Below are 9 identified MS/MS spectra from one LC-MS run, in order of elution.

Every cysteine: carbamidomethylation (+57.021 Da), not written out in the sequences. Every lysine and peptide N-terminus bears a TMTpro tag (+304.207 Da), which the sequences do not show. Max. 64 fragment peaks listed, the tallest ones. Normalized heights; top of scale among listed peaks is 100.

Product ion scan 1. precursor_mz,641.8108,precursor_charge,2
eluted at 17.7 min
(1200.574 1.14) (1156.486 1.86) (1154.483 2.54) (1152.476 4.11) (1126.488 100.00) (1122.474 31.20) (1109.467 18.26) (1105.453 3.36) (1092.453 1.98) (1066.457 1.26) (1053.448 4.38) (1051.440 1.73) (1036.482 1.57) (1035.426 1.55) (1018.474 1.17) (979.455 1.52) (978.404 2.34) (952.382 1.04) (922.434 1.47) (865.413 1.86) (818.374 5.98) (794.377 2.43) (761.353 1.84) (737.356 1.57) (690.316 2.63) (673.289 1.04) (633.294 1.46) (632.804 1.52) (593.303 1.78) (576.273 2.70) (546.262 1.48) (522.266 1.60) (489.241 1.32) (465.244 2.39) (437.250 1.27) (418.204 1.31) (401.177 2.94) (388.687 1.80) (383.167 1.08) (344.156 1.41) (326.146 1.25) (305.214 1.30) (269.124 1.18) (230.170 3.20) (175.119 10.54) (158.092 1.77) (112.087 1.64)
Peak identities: Imm-R-NH3 (112.087) | y1-NH3+ (158.092) | y1+ (175.119) | tag ion (305.214) | y3-NH3+ (344.156) | y4-NH3+ (401.177) | y4+ (418.204) | a1+ (437.250) | b1+ (465.244) | y5+ (489.241) | b2+ (522.266) | y6+ (546.262) | b3+ (593.303) | precursor-H2O++ (632.804) | y7+ (633.294) | y8-NH3+ (673.289) | y8+ (690.316) | b5+ (737.356) | y9+ (761.353) | b6+ (794.377) | y10+ (818.374) | b7+ (865.413) | b8+ (922.434) | b9+ (979.455)
Plausible peptides:
1. CGAGSGAGGER	99%
Precursor error: +1.1 ppm
Protein: Alpha-1-syntrophin (Snta1, Q61234)

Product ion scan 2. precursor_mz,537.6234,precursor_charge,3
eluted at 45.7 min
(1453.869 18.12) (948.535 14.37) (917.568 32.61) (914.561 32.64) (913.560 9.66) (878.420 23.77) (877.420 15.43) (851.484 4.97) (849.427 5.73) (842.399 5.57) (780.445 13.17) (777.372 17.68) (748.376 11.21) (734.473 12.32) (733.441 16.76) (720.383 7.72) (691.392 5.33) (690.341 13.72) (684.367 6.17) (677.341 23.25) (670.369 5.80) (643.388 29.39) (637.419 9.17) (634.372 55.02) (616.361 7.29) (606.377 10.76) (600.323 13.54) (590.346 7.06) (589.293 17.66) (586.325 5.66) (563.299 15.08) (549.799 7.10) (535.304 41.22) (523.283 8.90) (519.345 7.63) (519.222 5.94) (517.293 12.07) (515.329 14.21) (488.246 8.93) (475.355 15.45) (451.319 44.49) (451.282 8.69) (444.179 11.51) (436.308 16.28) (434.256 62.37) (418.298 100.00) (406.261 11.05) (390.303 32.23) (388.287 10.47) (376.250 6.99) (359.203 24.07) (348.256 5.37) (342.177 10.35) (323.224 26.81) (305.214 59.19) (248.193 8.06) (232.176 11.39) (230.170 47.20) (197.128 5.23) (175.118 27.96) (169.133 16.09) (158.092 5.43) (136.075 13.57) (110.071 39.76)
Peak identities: y1-NH3+ (158.092) | y1+ (175.118) | tag ion (305.214) | y3-NH3+ (342.177) | y3+ (359.203) | a1+ (406.261) | b1+ (434.256) | y4+ (488.246) | b2-H2O+ (517.293) | b2+ (535.304) | y5+ (589.293) | a3+ (606.377) | b3-H2O+ (616.361) | b3+ (634.372) | y6+ (690.341) | b4+ (733.441) | y7+ (777.372) | y8+ (878.420)
Plausible peptides:
1. ETVVTSTTEPSR	99%
Precursor error: +0.0 ppm
Protein: Glucosidase 2 subunit beta (Prkcsh, O08795)
Probable co-eluting peptide: EENAEPVSK/3 at m/z 537.63, with y1+ (451.319) | b2+ (563.299) | y3+ (637.419) | b3+ (677.341) | y4+ (734.473) | b4+ (748.376) | b5+ (877.420)

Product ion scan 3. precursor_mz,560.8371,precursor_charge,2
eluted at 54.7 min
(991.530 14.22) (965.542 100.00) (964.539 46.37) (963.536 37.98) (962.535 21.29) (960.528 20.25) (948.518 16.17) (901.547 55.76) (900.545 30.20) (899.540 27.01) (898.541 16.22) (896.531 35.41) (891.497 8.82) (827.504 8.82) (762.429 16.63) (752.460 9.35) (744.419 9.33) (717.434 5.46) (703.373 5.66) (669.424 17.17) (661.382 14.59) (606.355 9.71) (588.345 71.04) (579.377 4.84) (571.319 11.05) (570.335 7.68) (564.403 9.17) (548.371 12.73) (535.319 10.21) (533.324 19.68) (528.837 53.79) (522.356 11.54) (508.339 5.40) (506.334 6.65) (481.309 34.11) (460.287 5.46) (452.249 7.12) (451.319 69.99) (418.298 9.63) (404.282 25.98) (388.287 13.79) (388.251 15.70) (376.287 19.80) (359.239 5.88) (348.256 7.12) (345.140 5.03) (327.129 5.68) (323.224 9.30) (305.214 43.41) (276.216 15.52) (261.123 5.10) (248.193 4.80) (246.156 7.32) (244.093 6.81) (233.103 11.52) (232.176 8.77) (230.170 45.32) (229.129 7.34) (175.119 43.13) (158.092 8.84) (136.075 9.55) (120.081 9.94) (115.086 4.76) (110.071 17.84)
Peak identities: y1-NH3+ (158.092) | y1+ (175.119) | y2-NH3+ (229.129) | y2+ (246.156) | tag ion (305.214) | y3+ (359.239) | b1+ (418.298) | y4+ (460.287) | b2+ (533.324) | y5-H2O+ (570.335) | y5-NH3+ (571.319) | y5+ (588.345) | b3+ (661.382) | y6+ (703.373) | b4-H2O+ (744.419) | b4+ (762.429)
Plausible peptides:
1. LDQTIAR	99%
Precursor error: +2.1 ppm
Protein: SWI/SNF-related matrix-associated actin-dependent regulator of chromatin subfamily D member 2 (Smarcd2, Q99JR8)

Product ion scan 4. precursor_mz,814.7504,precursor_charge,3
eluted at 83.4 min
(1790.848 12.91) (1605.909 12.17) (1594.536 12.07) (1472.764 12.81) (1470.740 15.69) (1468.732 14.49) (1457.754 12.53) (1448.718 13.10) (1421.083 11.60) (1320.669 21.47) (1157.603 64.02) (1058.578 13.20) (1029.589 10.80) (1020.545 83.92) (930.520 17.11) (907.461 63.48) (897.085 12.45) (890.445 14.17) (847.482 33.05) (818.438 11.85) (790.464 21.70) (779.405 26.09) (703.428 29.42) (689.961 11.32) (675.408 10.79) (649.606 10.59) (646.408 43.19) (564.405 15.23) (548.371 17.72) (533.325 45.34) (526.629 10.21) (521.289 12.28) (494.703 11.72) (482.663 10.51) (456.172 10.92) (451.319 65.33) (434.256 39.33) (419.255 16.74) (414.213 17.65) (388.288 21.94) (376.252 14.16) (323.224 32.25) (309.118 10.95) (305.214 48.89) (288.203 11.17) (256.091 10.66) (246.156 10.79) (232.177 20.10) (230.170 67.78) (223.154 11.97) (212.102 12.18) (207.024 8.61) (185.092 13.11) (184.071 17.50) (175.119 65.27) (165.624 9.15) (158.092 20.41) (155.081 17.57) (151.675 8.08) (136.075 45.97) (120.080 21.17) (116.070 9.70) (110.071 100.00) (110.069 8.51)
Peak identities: Imm-H (110.071) | Imm-F (120.080) | Imm-Y (136.075) | y1-NH3+ (158.092) | y1+ (175.119) | y2+ (288.203) | tag ion (305.214) | YHL internal (414.213) | b1+ (434.256) | b2+ (533.325) | b3+ (646.408) | b4+ (703.428) | y6+ (779.405) | b5+ (790.464) | b6+ (847.482) | y7+ (907.461) | b7-CH4SO+ (930.520) | y8+ (1020.545) | b8-CH4SO+ (1058.578) | y9+ (1157.603) | y10+ (1320.669) | y11+ (1448.718)
Plausible peptides:
1. EVLGSGM[Oxidation]QYHLQTNEFLR	99%
Precursor error: -1.6 ppm
Protein: Interferon-related developmental regulator 1 (Ifrd1, P19182)

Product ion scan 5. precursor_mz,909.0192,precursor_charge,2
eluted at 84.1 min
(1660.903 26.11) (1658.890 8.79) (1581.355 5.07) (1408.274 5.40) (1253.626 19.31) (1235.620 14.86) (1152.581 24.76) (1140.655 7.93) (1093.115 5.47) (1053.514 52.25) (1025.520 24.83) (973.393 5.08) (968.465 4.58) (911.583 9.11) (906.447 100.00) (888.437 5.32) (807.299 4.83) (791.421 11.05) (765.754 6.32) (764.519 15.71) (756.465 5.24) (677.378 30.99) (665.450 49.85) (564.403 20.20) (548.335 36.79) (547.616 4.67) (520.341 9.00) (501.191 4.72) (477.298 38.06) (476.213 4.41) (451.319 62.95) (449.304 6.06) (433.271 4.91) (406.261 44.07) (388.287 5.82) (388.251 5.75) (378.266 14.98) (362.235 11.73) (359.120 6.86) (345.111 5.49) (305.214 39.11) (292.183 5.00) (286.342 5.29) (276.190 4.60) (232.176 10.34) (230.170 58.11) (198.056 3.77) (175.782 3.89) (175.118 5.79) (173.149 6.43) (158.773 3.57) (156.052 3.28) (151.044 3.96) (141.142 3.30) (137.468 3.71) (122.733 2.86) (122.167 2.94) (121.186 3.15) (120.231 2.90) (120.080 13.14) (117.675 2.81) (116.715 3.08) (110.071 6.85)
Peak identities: Imm-F (120.080) | tag ion (305.214) | END internal (359.120) | a1+ (378.266) | b1+ (406.261) | a2+ (449.304) | y1+ (451.319) | NDFV internal (476.213) | b2+ (477.298) | a3+ (520.341) | b3+ (548.335) | y2+ (564.403) | y3+ (665.450) | b4+ (677.378) | y4+ (764.519) | b5+ (791.421) | b6-H2O+ (888.437) | b6+ (906.447) | y5+ (911.583) | a7+ (1025.520) | b7+ (1053.514) | y7+ (1140.655) | b8+ (1152.581) | b9-H2O+ (1235.620) | b9+ (1253.626)
Plausible peptides:
1. TAAENDFVTLK	99%
Precursor error: +0.6 ppm
Protein: Keratin, type II cytoskeletal 2 epidermal (KRT2, P35908)

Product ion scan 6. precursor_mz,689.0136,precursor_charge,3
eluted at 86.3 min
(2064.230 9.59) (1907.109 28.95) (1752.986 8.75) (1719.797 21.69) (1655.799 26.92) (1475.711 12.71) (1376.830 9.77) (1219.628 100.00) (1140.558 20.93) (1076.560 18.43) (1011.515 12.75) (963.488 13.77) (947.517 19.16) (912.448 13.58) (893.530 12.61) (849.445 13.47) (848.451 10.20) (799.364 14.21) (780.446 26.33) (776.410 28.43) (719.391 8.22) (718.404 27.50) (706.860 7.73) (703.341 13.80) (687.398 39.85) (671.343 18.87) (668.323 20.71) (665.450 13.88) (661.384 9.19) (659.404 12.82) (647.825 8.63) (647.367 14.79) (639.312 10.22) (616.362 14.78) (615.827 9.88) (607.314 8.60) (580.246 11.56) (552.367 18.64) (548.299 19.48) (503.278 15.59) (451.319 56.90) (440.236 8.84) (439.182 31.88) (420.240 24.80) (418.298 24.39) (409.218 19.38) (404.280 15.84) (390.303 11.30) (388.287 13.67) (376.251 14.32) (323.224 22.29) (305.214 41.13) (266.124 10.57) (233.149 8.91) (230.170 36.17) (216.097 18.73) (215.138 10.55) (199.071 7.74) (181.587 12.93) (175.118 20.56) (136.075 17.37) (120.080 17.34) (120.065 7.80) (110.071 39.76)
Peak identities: Imm-H (110.071) | y1+ (120.065) | y2-H2O+ (215.138) | y2+ (233.149) | tag ion (305.214) | b8++ (639.312) | b3+ (668.323) | b9++ (703.341) | b4+ (799.364) | b5-CH4SO+ (848.451) | b5+ (912.448) | b6-CH4SO+ (947.517) | b6+ (1011.515) | b7-CH4SO+ (1076.560) | b7+ (1140.558) | b12-CH4SO+ (1655.799) | b12+ (1719.797)
Plausible peptides:
1. SM[Oxidation]EMLVEHQAQDILT	98%
Precursor error: -0.1 ppm
Protein: 26S proteasome non-ATPase regulatory subunit 13 (Psmd13, Q9WVJ2)
Probable co-eluting peptide: ALDDGVGNQLGALVHQR/3 at m/z 689.71, with y1+ (175.118) | y3+ (440.236) | b4+ (719.391) | b5+ (776.410) | y7+ (780.446) | y8+ (893.530)

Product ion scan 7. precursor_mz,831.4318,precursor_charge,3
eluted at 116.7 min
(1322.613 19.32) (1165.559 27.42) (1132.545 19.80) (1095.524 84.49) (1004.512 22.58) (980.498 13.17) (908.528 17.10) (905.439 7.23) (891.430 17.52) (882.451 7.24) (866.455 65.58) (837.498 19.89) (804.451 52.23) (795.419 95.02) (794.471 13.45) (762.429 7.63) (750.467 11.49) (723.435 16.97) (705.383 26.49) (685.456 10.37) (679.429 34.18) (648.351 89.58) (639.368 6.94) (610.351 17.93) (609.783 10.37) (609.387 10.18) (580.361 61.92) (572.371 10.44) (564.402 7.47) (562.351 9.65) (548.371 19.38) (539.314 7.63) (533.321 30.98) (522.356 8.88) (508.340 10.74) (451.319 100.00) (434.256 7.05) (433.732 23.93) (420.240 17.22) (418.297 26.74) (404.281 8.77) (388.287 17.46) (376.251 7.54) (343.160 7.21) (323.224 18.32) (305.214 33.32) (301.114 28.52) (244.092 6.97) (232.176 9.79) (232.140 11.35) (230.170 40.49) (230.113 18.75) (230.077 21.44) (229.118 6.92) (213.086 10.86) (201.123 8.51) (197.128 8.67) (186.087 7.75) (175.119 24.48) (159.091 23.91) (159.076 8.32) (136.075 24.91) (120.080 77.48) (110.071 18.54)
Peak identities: Imm-F (120.080) | AS internal (159.076) | AN internal (186.087) | LD-CO internal (201.123) | LD internal (229.118) | ND internal (230.077) | ASA internal (230.113) | AND internal (301.114) | tag ion (305.214) | b1+ (420.240) | y1+ (451.319) | b2+ (533.321) | y2-H2O+ (562.351) | y2+ (580.361) | b3+ (648.351) | y3+ (679.429) | y4+ (750.467) | b4+ (795.419) | y5+ (837.498) | b5+ (866.455) | y6+ (908.528) | b6+ (980.498) | b7+ (1095.524) | b10-H2O+ (1322.613)
Plausible peptides:
1. DLDFANDASSMLASAVEK	99%
Precursor error: -1.0 ppm
Protein: Inositol 1,4,5-trisphosphate-gated calcium channel ITPR3 (Itpr3, P70227)

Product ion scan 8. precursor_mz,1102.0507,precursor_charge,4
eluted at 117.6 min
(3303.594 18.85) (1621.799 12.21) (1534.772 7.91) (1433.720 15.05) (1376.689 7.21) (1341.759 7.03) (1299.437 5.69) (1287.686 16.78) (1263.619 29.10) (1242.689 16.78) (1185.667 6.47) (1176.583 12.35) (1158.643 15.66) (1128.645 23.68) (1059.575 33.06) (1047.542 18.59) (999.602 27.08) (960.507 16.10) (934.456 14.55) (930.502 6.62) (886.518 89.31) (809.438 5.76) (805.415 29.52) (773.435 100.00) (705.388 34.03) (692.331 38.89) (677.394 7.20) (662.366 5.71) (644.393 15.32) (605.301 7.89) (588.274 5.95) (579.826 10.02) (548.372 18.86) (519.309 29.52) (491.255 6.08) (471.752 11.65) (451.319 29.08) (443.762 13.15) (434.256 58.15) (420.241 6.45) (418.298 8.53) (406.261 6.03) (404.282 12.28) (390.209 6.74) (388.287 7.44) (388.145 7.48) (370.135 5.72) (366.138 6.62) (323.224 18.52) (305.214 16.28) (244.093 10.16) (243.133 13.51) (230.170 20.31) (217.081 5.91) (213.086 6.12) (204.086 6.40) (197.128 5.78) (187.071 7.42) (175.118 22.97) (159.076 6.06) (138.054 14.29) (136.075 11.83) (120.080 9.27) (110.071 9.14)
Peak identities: GT internal (159.076) | y1+ (175.118) | EG internal (187.071) | SE internal (217.081) | LE internal (243.133) | QD internal (244.093) | tag ion (305.214) | GSQD internal (388.145) | y3+ (390.209) | a1+ (406.261) | b1+ (434.256) | y4+ (491.255) | y5-NH3+ (588.274) | y5+ (605.301) | b3+ (644.393) | y6+ (692.331) | b4+ (773.435) | y7+ (805.415) | b5+ (886.518) | y8+ (934.456) | b6+ (999.602) | y9+ (1047.542) | b7+ (1128.645) | y10+ (1176.583) | b8+ (1185.667) | b9+ (1242.689) | y11+ (1263.619) | b10+ (1341.759) | y12+ (1376.689) | y13+ (1433.720) | y14+ (1534.772) | y15+ (1621.799)
Plausible peptides:
1. EPLELLEGGVQGTGDAQADVGSQDLSTGLSELEISNTSQR	99%
Precursor error: -0.1 ppm
Protein: Protein phosphatase 1F (Ppm1f, Q8CGA0)

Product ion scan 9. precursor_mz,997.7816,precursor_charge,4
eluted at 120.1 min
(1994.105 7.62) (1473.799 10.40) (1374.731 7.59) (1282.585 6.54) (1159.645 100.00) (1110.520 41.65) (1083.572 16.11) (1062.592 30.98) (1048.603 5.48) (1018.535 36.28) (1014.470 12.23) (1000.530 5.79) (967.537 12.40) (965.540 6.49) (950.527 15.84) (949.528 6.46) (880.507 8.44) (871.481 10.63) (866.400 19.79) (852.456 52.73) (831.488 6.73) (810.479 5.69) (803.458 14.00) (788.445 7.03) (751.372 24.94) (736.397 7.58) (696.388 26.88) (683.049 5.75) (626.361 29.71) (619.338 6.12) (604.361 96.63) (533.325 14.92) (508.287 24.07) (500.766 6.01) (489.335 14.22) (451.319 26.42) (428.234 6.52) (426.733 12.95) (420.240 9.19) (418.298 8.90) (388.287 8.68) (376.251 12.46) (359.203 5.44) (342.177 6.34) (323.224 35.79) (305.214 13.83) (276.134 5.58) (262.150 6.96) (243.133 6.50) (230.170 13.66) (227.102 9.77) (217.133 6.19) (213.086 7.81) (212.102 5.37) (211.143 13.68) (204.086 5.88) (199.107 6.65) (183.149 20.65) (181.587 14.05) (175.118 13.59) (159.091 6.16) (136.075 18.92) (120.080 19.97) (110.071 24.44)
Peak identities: Imm-H (110.071) | Imm-F (120.080) | Imm-Y (136.075) | y1+ (175.118) | PL-CO internal (183.149) | EP-CO internal (199.107) | PL internal (211.143) | DP internal (213.086) | EP internal (227.102) | LE internal (243.133) | y2+ (262.150) | FQ internal (276.134) | tag ion (305.214) | y3-NH3+ (342.177) | y3+ (359.203) | b1+ (376.251) | y8++ (426.733) | b2+ (489.335) | b3+ (604.361) | y6+ (626.361) | b5+ (788.445) | y8+ (852.456) | b6-H2O+ (871.481) | y9+ (965.540) | b7-H2O+ (1000.530) | b7+ (1018.535) | y10+ (1062.592) | y11+ (1159.645) | y14+ (1374.731) | y15+ (1473.799)
Plausible peptides:
1. ALDPSTEPLIFQQLEIDHYVGSAPPLPEGPLPSR	90%
Precursor error: +0.5 ppm
Protein: DNA polymerase delta catalytic subunit (Pold1, P52431)

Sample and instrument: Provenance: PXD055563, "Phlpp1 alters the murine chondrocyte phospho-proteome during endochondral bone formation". The sample was prepared from Mus musculus. The digestion used trypsin. The peptides were measured on Orbitrap Fusion Lumos.